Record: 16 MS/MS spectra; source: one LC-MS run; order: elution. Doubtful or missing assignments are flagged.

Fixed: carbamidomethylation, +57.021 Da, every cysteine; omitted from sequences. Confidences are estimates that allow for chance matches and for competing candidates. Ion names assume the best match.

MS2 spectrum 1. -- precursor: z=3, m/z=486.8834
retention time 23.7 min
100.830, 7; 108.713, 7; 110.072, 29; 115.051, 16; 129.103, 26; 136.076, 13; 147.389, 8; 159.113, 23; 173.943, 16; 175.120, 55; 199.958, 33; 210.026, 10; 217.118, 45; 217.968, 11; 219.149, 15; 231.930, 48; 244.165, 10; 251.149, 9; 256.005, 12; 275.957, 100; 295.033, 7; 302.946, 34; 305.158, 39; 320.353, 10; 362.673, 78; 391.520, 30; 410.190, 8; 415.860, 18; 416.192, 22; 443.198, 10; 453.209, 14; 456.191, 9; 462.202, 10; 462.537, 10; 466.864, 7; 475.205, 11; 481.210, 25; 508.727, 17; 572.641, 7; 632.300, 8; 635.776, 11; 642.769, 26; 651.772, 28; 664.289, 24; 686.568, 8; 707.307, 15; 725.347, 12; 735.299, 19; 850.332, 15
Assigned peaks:
- 175.120: y1 +R
- 453.209: y3 +YD
- 305.158: y4++ +R
- 362.673: y5++ +D
- 508.727: y7++ +YE
- 115.051: b2 +GG
- 443.198: b5 +GDR
- 735.299: b7 +YE
- 850.332: b8 +D
- 642.769: b11++ +RYD
- 707.307: y5-NH3
- 635.776: y9-NH3++
- 664.289: y10-NH3++
- 481.210: parent-NH3+++
- 136.076: immonium Y
Proposed peptide: GGGDRYEDRYDR
Probability correct: 99%
Other possibilities: nothing close
Theoretical neutral mass: 1457.6284 Da
Observed mass: 1457.628 Da
Residues whose order the peaks leave open: G3-R5, Y6-E7, Y10-D11

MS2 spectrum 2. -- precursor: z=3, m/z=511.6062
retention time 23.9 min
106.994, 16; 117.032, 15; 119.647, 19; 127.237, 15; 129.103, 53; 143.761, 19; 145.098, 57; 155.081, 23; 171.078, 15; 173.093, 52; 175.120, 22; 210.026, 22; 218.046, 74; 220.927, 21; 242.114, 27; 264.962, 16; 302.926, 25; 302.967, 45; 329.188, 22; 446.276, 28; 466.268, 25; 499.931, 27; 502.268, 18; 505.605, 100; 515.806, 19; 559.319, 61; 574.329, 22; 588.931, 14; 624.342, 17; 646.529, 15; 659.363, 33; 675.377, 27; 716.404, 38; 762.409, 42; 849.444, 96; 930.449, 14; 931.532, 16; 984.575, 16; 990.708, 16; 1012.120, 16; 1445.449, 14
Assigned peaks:
- 175.120: y1 +R
- 716.404: y7
- 931.532: y9 +SK
- 466.268: y9++
- 515.806: y10++ +V
- 559.319: y11++ +S
- 659.363: y13++ +AE
- 505.605: parent-H2O+++
Proposed peptide: QSAESVSKGGEKLGR
Probability correct: 90%
Other possibilities: nothing close
Theoretical neutral mass: 1531.7954 Da
Observed mass: 1531.797 Da
Residues whose order the peaks leave open: Q1-S2, A3-E4, S7-K8, G9-G14

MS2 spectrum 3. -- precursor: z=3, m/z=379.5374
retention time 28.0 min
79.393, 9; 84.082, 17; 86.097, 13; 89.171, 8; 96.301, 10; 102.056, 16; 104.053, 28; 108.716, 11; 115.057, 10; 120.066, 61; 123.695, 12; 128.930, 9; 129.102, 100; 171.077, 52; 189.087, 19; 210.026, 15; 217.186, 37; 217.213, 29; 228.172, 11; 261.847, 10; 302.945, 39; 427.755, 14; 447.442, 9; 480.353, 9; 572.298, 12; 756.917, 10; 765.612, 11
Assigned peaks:
- 120.066: y1 +T
- 228.172: b2 +VK
- 102.056: y1-H2O
- 189.087: y2-H2O
- 84.082: immonium K-NH3
- 86.097: immonium L/I
- 104.053: immonium M
Proposed peptide: VKGEKSGLMST
Probability correct: 60%
Other possibilities: nothing close
Observed mass: 1135.590 Da

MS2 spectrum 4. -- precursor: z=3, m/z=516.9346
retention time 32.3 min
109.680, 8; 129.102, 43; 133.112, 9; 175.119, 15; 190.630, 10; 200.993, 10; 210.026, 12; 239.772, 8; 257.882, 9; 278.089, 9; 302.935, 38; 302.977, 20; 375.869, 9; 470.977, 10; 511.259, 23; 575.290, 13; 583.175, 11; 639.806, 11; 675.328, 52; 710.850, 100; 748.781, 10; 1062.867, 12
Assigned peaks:
- 175.119: y1 +R
- 575.290: y9++
- 639.806: y10++ +E
- 675.328: y11++ +A
- 710.850: y12++ +A
- 511.259: parent-NH3+++
Proposed peptide: KAAEFNSNLNRER
Probability correct: 90%
Other possibilities: nothing close
Theoretical neutral mass: 1547.7805 Da
Observed mass: 1547.782 Da
Residues whose order the peaks leave open: F5-E12

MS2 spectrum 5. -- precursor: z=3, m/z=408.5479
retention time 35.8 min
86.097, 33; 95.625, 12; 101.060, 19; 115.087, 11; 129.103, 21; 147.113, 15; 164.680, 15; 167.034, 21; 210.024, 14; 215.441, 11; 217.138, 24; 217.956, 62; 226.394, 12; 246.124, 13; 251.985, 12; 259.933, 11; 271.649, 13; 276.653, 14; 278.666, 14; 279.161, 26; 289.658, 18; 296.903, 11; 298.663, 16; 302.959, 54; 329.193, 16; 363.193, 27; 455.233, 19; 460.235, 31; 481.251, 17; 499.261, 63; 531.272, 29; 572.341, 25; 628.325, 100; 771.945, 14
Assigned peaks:
- 329.193: y3 +GPR
- 460.235: y4 +M
- 531.272: y5 +A
- 628.325: y6 +P
- 363.193: y7++ +P
- 499.261: b5
- 298.663: b6++ +P
- 481.251: b5-H2O
- 289.658: b6-H2O++
Proposed peptide: SRGPTPPAMGPR
Probability correct: 90%
Other possibilities: nothing close
Theoretical neutral mass: 1222.6241 Da
Observed mass: 1222.622 Da
Residues whose order the peaks leave open: S1-T5, G10-R12

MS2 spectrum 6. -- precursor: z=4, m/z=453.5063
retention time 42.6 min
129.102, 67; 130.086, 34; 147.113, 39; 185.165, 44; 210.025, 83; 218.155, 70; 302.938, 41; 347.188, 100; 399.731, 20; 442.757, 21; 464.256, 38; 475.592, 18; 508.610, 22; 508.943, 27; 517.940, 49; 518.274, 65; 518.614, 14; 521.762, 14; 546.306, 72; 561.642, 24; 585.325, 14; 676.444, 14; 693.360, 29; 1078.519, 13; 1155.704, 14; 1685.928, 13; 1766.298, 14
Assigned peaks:
- 147.113: y1 +K
- 442.757: y7++
- 585.325: y10++ +GVE
- 693.360: y12++ +SE
- 399.731: b7++
- 464.256: b8++ +E
- 517.940: b13+++
- 129.102: y1-H2O
- 130.086: y1-NH3
- 518.274: b13+++ isotope
Proposed peptide: RRLSEGVEPWRGQLK
Probability correct: 90%
Other possibilities: nothing close
Theoretical neutral mass: 1809.9962 Da
Observed mass: 1809.996 Da
Residues whose order the peaks leave open: R1-L3, S4-E5, G6-V7, P9-Q13

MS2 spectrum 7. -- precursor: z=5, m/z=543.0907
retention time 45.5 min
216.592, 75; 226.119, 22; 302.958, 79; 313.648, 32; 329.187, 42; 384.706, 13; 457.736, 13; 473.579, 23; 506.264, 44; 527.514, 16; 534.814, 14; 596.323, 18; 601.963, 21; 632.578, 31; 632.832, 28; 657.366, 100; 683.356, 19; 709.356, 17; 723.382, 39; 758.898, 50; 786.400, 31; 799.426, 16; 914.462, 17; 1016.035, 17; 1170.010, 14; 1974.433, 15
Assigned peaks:
- 657.366: y5
- 329.187: y5++
- 786.400: y6 +E
- 914.462: y7 +Q
- 457.736: y7++
- 506.264: y8++ +P
- 683.356: y18+++
- 384.706: y6-H2O++
Proposed peptide: ALLQTHPEAQRAIEAAPQEPEQKR
Probability correct: 60%
Other possibilities: nothing close
Observed mass: 2710.417 Da

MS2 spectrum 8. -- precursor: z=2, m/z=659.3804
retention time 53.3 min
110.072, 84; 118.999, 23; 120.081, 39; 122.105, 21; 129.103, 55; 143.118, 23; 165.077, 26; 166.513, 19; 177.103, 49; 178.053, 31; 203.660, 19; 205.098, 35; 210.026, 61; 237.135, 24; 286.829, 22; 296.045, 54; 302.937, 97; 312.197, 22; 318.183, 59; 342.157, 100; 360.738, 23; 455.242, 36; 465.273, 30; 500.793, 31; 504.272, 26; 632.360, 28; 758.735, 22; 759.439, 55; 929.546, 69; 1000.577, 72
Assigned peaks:
- 759.439: y6
- 929.546: y8 +GI
- 465.273: y8++
- 1000.577: y9 +A
- 500.793: y9++
- 205.098: b2 +GF
- 318.183: b3 +I
- 129.103: y1-H2O
- 177.103: a2
- 120.081: immonium F
Proposed peptide: GFIAGIDLKQQK
Probability correct: 90%
Other possibilities: nothing close
Theoretical neutral mass: 1316.7452 Da
Observed mass: 1316.746 Da
Residues whose order the peaks leave open: G1-F2, G5-I6, D7-K12

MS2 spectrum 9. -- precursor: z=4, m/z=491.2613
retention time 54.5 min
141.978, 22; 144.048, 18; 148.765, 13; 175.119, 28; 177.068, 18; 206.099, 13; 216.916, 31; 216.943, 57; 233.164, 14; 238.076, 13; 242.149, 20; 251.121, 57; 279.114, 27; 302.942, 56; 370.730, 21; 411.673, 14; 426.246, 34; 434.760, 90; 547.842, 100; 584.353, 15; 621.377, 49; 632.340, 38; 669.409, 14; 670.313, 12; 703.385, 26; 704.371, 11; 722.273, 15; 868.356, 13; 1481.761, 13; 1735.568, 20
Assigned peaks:
- 175.119: y1 +R
- 669.409: y5
- 370.730: y6++ +A
- 434.760: y7++ +Q
- 547.842: y9++ +LL
- 621.377: y10++ +F
- 868.356: b7
- 426.246: y7-NH3++
- 242.149: int. LQ
Proposed peptide: SCKDETFLLQAPLQRR
Probability correct: 90%
Other possibilities: nothing close
Theoretical neutral mass: 1961.0153 Da
Observed mass: 1961.016 Da
Residues whose order the peaks leave open: S1-T6, P12-R15

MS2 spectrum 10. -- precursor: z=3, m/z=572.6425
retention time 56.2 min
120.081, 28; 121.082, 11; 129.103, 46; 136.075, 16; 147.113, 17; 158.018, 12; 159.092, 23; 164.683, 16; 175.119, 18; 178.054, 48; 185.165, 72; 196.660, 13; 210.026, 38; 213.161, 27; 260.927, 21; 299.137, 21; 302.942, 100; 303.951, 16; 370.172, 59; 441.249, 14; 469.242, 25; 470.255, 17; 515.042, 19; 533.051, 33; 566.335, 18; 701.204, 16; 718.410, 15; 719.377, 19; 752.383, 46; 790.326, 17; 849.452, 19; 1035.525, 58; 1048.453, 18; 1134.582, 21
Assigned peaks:
- 147.113: y1 +K
- 718.410: y6
- 849.452: y7 +M
- 1035.525: y8 +W
- 1134.582: y9 +V
- 752.383: y13++
- 213.161: b2 +VL
- 129.103: y1-H2O
- 185.165: a2
- 299.137: int. PSN
- 370.172: int. PSNA
- 469.242: int. PSNAV
- 159.092: immonium W
Proposed peptide: VLPSNAVWMENSKLK
Probability correct: 90%
Other possibilities: nothing close
Theoretical neutral mass: 1714.9076 Da
Observed mass: 1714.906 Da
Residues whose order the peaks leave open: V1-L2, P3-A6, E10-L14

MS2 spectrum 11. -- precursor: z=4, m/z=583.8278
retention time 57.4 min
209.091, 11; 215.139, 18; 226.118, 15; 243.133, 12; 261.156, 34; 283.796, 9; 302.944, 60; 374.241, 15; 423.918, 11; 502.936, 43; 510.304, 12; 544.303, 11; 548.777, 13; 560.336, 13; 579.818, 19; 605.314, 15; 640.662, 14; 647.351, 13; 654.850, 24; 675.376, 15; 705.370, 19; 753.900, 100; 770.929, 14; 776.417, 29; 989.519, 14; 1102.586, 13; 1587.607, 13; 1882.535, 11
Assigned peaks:
- 261.156: y2 +NK
- 374.241: y3 +I
- 560.336: y5 +SV
- 675.376: y6 +D
- 776.417: y7 +T
- 989.519: y9 +NV
- 647.351: b5
- 1102.586: b9
Proposed peptide: KFENKINLDKLNVTDSVINK
Probability correct: 90%
Other possibilities: nothing close
Theoretical neutral mass: 2331.2798 Da
Observed mass: 2331.282 Da
Residues whose order the peaks leave open: K1-K5, I6-D9, K10-L11, N12-V13, S16-V17, N19-K20

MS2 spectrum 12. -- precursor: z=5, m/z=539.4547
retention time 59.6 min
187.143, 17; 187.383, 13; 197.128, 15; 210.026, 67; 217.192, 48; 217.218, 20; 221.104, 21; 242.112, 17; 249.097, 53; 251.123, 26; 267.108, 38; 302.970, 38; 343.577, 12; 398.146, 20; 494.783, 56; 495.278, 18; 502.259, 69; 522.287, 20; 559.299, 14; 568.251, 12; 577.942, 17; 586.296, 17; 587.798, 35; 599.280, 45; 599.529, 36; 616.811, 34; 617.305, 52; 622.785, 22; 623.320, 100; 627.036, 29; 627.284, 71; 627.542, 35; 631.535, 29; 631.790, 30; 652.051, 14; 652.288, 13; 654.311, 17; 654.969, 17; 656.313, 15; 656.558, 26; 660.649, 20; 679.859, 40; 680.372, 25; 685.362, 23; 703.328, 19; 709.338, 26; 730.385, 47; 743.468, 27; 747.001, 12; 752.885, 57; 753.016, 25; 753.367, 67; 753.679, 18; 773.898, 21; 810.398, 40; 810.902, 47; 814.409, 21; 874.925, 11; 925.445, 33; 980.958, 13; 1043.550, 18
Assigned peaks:
- 494.783: y8++
- 559.299: y9++ +E
- 616.811: y10++ +D
- 752.885: y13++ +GSK
- 502.259: y13+++
- 810.398: y14++ +D
- 874.925: y15++ +E
- 925.445: y16++ +T
- 617.305: y16+++
- 709.338: y18+++ +FE
- 753.016: y19+++ +M
- 568.251: b5
- 980.958: y17-H2O++
- 398.146: int. EHM
- 810.902: y14++ isotope
Proposed peptide: AVEHMFETEDGSKDEWRGMVLAR
Probability correct: 90%
Other possibilities: nothing close
Theoretical neutral mass: 2692.2374 Da
Observed mass: 2692.237 Da
Residues whose order the peaks leave open: A1-H4, F6-E7, G11-K13, W16-R23

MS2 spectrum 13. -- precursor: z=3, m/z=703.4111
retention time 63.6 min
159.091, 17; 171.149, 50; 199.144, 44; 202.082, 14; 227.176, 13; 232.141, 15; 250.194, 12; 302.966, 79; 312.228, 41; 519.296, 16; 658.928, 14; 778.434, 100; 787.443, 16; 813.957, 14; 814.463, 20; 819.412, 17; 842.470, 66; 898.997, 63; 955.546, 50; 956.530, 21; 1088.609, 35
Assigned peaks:
- 232.141: y2 +GR
- 787.443: y7
- 1088.609: y10 +STL
- 778.434: y15++
- 813.957: y16++ +A
- 842.470: y17++ +G
- 898.997: y18++ +L
- 955.546: y19++ +L
- 199.144: b2 +VV
- 312.228: b3 +L
- 171.149: a2
- 202.082: int. SN
- 227.176: int. LL
- 814.463: y16++ isotope
Proposed peptide: VVLLGAPNAGKSTLSNQLLGR
Probability correct: 90%
Other possibilities: nothing close
Theoretical neutral mass: 2107.2113 Da
Observed mass: 2107.211 Da
Residues whose order the peaks leave open: P7-K11, S12-L14, S15-L19, G20-R21

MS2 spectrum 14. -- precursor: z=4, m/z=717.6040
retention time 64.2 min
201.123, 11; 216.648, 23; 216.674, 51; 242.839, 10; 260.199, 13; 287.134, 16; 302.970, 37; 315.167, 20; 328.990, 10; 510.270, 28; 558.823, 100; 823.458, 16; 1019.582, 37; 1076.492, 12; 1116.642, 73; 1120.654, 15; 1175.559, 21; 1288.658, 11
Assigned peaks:
- 510.270: y4
- 823.458: y7 +SLL
- 1019.582: y9 +PV
- 1116.642: y10 +P
- 558.823: y10++
- 287.134: b3 +ATN
- 1175.559: y21-NH3++
- 201.123: int. SL
- 315.167: int. TNV
Proposed peptide: ATNVDGKESCESLSCLPPVSLLPHEK
Probability correct: 60%
Other possibilities: nothing close
Observed mass: 2866.387 Da

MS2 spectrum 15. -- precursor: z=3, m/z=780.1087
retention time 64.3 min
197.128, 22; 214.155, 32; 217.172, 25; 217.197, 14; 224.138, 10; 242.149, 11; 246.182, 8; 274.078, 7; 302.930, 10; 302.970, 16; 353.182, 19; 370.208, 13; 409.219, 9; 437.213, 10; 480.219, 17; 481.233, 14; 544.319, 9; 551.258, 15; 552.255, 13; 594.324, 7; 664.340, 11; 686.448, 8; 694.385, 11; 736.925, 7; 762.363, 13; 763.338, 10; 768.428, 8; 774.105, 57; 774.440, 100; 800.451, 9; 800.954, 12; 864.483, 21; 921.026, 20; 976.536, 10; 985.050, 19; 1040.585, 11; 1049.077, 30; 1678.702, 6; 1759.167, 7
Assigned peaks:
- 246.182: y2 +VK
- 686.448: y6
- 544.319: y10++
- 800.451: y14++
- 864.483: y15++ +Q
- 921.026: y16++ +L
- 985.050: y17++ +Q
- 1049.077: y18++ +Q
- 242.149: b2 +QL
- 370.208: b3 +Q
- 976.536: y17-NH3++
- 1040.585: y18-NH3++
- 224.138: b2-H2O
- 353.182: b3-NH3
- 481.233: b4-NH3
- 594.324: b5-NH3
- 214.155: a2
- 774.105: parent-H2O+++
- 774.440: parent-NH3+++
- 800.954: y14++ isotope
Proposed peptide: QLQQLQQLRDSGEKVVEIVK
Probability correct: 90%
Other possibilities: nothing close
Theoretical neutral mass: 2337.3016 Da
Observed mass: 2337.304 Da
Residues whose order the peaks leave open: Q1-L2, Q7-D10, S11-K14, V15-I18, V19-K20

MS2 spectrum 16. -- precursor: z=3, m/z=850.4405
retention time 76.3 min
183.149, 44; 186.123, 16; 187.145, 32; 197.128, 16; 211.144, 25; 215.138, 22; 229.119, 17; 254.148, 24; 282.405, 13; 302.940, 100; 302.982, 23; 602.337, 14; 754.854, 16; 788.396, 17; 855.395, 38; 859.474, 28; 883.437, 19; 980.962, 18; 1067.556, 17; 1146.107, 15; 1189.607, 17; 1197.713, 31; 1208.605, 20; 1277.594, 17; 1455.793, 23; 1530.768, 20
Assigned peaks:
- 187.145: y3++ +ILK
- 1197.713: y10
- 1455.793: y13 +NGS
- 859.474: y15++ +YV
- 1067.556: y18++ +TEW
Proposed peptide: QMGVTEWYVNGSPIDTLREILK
Probability correct: 60%
Other possibilities: nothing close
Observed mass: 2548.300 Da

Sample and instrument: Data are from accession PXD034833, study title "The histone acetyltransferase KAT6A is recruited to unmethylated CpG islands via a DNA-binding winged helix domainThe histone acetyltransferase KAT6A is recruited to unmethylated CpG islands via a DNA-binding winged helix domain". Sample source (organism): Homo sapiens. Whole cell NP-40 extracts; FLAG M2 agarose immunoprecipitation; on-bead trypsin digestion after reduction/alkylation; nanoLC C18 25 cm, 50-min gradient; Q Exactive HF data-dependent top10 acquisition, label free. The digesting enzyme was trypsin. Instrument and fragmentation method: Q Exactive HF, HCD.